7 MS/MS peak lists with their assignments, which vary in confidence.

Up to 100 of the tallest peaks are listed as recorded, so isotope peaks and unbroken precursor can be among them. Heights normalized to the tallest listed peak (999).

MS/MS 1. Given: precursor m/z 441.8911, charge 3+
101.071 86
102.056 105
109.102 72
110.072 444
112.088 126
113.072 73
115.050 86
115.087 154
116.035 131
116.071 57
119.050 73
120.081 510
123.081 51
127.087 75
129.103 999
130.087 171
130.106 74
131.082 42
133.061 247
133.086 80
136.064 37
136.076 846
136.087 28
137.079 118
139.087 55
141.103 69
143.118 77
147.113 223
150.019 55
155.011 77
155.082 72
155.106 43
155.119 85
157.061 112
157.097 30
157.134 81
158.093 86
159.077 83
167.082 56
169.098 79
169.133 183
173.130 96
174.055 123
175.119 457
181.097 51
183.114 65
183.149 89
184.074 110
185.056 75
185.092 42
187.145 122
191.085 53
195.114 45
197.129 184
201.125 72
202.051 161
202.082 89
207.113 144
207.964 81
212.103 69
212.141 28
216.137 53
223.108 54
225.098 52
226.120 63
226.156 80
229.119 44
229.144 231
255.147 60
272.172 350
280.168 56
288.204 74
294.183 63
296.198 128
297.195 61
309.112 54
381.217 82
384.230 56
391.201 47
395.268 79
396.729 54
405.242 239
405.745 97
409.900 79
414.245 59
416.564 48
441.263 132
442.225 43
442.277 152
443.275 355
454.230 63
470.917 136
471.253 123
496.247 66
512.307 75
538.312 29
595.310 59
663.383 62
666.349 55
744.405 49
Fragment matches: no ion series assigned
Sequence: unidentified

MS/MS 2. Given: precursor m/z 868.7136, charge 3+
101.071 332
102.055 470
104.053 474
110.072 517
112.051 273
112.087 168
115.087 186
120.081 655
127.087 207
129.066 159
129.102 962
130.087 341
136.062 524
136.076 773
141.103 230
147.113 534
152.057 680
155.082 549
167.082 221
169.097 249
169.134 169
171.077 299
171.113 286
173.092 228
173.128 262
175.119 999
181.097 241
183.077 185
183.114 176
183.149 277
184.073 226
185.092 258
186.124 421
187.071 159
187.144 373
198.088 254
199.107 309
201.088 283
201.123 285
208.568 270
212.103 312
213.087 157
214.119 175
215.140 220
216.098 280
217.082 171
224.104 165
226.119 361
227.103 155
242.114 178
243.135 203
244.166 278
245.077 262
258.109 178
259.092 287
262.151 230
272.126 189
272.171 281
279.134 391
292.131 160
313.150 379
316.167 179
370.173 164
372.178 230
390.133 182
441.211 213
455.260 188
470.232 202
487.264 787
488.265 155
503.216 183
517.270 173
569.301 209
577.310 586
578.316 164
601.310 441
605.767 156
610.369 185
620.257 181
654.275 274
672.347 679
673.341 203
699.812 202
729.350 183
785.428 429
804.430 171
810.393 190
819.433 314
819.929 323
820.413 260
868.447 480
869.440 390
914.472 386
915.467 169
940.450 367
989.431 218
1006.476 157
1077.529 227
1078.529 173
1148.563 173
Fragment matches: no ion series assigned
Sequence: no peptide assigned

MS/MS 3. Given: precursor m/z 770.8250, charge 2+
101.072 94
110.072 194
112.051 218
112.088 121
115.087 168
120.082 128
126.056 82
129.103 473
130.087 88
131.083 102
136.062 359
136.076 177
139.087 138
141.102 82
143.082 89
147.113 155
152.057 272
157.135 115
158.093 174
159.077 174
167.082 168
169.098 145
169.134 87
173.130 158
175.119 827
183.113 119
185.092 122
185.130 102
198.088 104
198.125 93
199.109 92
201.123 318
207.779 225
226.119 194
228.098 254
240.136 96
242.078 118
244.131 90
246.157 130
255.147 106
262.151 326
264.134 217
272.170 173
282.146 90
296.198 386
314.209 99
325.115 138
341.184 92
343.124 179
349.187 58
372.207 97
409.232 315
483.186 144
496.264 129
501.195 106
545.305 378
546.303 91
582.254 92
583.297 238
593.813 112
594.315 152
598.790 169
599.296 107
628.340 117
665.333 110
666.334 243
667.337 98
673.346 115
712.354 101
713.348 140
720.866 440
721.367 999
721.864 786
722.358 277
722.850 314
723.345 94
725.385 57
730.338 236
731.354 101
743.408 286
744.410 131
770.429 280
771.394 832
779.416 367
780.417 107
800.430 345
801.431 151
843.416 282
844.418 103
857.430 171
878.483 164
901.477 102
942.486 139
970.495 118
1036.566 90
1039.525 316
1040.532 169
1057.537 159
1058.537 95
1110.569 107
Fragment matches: 175.119 = y1, 409.232 = y3, 496.264 = y4, 583.297 = y5, 730.338 = y6, 843.416 = y7, 942.486 = y8, 159.077 = b2, 158.093 = y1-NH3, 666.334 = y6-CH4SO, 779.416 = y7-CH4SO, 878.483 = y8-CH4SO, 1036.566 = y10-CH4SO, 228.098 = b3-H3PO4, 343.124 = b4-H3PO4, 501.195 = b6-H3PO4, 713.348 = b8-H3PO4, 131.083 = a2, 296.198 = int(TVL-H2O), 314.209 = int(TVL), 110.072 = immonium H, 112.088 = immonium R-NH3, 667.337 = y6-CH4SO iso1, 780.417 = y7-CH4SO iso1, 844.418 = y7 iso1
Sequence: SAS[Phospho]DGTVLM[Oxidation]SSPHR
Probability correct: 85%
Alternative assignments: S[Phospho]ASDGTVLM[Oxidation]SSPHR (10%); SASDGT[Phospho]VLM[Oxidation]SSPHR (5%)
Same sequence; the site is what is uncertain.
Modifications: phosphorylation on S3 and oxidation on M9; Mass error: -2.2 ppm

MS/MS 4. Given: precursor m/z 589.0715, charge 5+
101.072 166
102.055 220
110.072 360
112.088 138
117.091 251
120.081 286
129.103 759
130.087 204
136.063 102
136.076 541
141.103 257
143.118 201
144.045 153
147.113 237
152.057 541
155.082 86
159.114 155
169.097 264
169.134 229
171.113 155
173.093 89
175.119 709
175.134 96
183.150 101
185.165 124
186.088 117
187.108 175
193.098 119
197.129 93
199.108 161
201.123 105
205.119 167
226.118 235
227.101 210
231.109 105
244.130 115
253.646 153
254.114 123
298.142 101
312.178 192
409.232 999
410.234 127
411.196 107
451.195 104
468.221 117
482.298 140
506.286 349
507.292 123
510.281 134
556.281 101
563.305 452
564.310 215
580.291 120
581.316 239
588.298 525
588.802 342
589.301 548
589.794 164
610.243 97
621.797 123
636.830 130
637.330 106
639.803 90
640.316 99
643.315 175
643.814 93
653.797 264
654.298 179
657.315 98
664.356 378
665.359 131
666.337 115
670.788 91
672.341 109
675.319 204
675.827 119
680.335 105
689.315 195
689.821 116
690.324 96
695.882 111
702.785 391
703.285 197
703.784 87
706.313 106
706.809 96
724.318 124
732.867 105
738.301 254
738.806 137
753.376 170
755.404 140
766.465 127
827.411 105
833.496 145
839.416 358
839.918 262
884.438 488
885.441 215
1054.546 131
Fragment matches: no ion series assigned
Sequence: no confident match

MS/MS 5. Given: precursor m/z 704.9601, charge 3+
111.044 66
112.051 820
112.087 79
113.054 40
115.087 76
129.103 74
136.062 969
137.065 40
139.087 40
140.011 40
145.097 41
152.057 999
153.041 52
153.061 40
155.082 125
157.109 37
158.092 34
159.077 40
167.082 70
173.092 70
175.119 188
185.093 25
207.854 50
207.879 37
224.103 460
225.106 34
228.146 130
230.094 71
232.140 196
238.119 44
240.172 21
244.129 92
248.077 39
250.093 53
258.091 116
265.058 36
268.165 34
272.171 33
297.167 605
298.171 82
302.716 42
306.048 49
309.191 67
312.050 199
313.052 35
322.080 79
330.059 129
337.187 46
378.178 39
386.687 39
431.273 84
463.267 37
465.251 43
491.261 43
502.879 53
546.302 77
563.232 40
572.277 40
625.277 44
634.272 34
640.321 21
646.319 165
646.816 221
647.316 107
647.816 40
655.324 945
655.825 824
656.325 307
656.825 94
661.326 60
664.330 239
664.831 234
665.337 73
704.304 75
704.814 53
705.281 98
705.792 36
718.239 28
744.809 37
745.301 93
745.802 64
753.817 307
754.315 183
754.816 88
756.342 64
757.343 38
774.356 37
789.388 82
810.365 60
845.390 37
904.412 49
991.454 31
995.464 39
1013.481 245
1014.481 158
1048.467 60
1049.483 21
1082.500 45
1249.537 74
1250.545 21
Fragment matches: 175.119 = y1, 431.273 = y3, 546.302 = y4, 661.326 = y5, 789.388 = y6, 904.412 = y7, 991.454 = y8, 1048.467 = y9, 1249.537 = y11, 625.277 = y11(2+), 753.817 = y13(2+), 810.365 = y14(2+), 173.092 = b2, 157.109 = y1-H2O, 158.092 = y1-NH3, 386.687 = y6-NH3(2+), 744.809 = y13-H2O(2+), 745.301 = y13-NH3(2+), 155.082 = b2-H2O, 322.080 = b3-H2O, 145.097 = a2, 112.087 = immonium R-NH3, 745.802 = y13-NH3(2+) iso1, 754.315 = y13(2+) iso1, 754.816 = y13(2+) iso2, 1049.483 = y9 iso1, 1250.545 = y11 iso1
Sequence: ATS[Phospho]PGLPC[Carbamidomethyl]SNGSDQDDQKR
Probability correct: 95%
Alternative assignments: AT[Phospho]SPGLPC[Carbamidomethyl]SNGSDQDDQKR (5%)
Same sequence; the site is what is uncertain.
Modifications: phosphorylation on S3 and carbamidomethylation on C8; Mass error: +0.3 ppm

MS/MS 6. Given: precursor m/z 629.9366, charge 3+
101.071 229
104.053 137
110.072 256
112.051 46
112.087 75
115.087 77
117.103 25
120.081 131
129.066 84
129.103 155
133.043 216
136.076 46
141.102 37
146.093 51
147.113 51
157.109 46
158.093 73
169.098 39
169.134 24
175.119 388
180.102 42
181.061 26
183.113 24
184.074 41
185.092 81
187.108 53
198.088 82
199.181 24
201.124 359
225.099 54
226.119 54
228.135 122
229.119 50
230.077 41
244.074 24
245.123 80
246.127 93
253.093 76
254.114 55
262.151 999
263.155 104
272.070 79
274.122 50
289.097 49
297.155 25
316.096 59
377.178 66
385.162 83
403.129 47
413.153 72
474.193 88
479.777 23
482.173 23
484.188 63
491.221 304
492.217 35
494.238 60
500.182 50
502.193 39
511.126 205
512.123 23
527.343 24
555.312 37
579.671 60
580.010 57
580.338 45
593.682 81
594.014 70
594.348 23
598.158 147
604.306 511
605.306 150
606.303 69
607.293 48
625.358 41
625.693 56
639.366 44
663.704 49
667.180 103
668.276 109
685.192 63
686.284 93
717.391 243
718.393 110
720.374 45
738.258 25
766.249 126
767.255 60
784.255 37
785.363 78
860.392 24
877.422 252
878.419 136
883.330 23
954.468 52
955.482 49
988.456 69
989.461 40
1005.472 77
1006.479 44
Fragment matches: 175.119 = y1, 262.151 = y2, 377.178 = y3, 491.221 = y4, 604.306 = y5, 717.391 = y6, 877.422 = y7, 1005.472 = y8, 185.092 = b2, 598.158 = b5, 685.192 = b6, 784.255 = b7, 883.330 = b8, 157.109 = y1-H2O, 158.093 = y1-NH3, 245.123 = y2-NH3, 474.193 = y4-NH3, 860.392 = y7-NH3, 988.456 = y8-NH3, 494.238 = y8-H2O(2+), 254.114 = b3-H3PO4, 500.182 = b5-H3PO4, 667.180 = b6-H2O, 686.284 = b7-H3PO4, 766.249 = b7-H2O, 169.098 = int(SV-H2O), 187.108 = int(SV), 228.135 = int(VQ), 230.077 = int(ND), 246.127 = int(C[Carbamidomethyl]L-CO), 274.122 = int(C[Carbamidomethyl]L), 289.097 = int(QC[Carbamidomethyl]), 511.126 = int(PS[Phospho]MD), 101.071 = immonium Q, 104.053 = immonium M, 112.087 = immonium R-NH3, 133.043 = immonium C(cam), 263.155 = y2 iso1, 492.217 = y4 iso1, 512.123 = int(PS[Phospho]MD) iso1, 605.306 = y5 iso1, 606.303 = y5 iso2, 718.393 = y6 iso1, 767.255 = b7-H2O iso1, 878.419 = y7 iso1, 989.461 = y8-NH3 iso1, 1006.479 = y8 iso1
Sequence: SPS[Phospho]MDSVVQC[Carbamidomethyl]LLNDSR
Probability correct: 75%
Alternative assignments: S[Phospho]PSMDSVVQC[Carbamidomethyl]LLNDSR (20%)
Same sequence; the site is what is uncertain.

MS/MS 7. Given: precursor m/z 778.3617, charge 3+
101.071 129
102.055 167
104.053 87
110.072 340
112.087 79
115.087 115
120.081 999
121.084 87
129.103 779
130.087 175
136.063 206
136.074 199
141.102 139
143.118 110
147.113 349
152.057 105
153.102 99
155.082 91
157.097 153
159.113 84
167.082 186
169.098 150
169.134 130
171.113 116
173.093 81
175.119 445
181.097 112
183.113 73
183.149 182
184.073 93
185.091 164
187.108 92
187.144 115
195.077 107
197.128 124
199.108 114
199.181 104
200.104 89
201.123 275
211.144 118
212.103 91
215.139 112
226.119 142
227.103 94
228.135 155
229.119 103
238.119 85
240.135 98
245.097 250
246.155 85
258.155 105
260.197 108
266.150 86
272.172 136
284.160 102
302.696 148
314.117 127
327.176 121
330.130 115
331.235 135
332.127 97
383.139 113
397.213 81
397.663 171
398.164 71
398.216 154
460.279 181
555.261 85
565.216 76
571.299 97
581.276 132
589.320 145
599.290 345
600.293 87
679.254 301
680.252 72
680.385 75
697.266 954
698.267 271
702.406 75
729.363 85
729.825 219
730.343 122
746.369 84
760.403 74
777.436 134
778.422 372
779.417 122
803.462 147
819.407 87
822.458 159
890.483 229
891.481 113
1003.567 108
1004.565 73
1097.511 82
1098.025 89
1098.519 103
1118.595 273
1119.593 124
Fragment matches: no ion series assigned
Sequence: unidentified

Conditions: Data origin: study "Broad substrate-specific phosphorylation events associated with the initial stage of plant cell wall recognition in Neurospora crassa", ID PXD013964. Sample organism: Neurospora crassa. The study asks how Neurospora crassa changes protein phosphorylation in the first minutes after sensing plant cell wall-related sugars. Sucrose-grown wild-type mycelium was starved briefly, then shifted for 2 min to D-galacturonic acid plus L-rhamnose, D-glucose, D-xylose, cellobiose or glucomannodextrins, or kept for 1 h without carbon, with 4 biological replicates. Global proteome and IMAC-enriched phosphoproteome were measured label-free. Instrument | Q Exactive.